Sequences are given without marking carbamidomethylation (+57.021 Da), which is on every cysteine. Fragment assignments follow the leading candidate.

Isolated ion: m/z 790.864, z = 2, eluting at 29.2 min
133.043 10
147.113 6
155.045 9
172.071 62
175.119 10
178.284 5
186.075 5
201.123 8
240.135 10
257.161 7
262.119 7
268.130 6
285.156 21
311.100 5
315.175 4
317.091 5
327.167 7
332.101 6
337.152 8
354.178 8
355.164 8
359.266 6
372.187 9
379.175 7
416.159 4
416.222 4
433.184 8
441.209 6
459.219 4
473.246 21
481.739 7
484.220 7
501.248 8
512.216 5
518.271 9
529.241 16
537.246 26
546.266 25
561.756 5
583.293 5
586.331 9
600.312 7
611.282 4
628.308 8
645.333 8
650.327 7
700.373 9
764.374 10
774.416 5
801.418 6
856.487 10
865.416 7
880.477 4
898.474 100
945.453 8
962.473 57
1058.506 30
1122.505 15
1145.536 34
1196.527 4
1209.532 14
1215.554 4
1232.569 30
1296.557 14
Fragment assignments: 175.119 y1 +R, 379.175 y3 +GM(ox), 537.246 y5 +GT, 650.327 y6 +L, 764.374 y7 +N, 865.416 y8 +T, 962.473 y9 +P, 481.739 y9²⁺, 1122.505 y10 +C, 561.756 y10²⁺, 1209.532 y11 +S, 1296.557 y12 +S, 172.071 b2 +GN, 285.156 b3 +L, 372.187 b4 +S, 459.219 b5 +S, 315.175 y3-CH4SO, 416.222 y4-CH4SO, 473.246 y5-CH4SO, 586.331 y6-CH4SO, 700.373 y7-CH4SO, 801.418 y8-CH4SO, 898.474 y9-CH4SO, 945.453 y9-NH3, 1058.506 y10-CH4SO, 1145.536 y11-CH4SO, 1232.569 y12-CH4SO, 155.045 b2-NH3, 268.130 b3-NH3, 354.178 b4-H2O, 355.164 b4-NH3, 441.209 b5-H2O, 257.161 a3, 201.123 int. LS, 133.043 immonium C(cam)
Likeliest peptide: GNLSSCPTNLGTGM(ox)R 99%
Chemical formula: C61H105N21O24S2 | Calculated mass: 1579.7083 Da | Bonds covered: 11 of 14 | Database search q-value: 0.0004 | Measured neutral mass: 1579.713 Da

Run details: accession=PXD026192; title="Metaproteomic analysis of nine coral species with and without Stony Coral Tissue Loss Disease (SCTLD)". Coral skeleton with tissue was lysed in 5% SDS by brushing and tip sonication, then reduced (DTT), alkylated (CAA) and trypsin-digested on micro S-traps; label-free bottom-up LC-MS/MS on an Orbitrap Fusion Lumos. Sample details: organism: Meandrina meandrites; material: coral nubbin (tissue with skeleton). Enzymatic digestion was performed using trypsin. What were the spectra measured on? Orbitrap Fusion Lumos.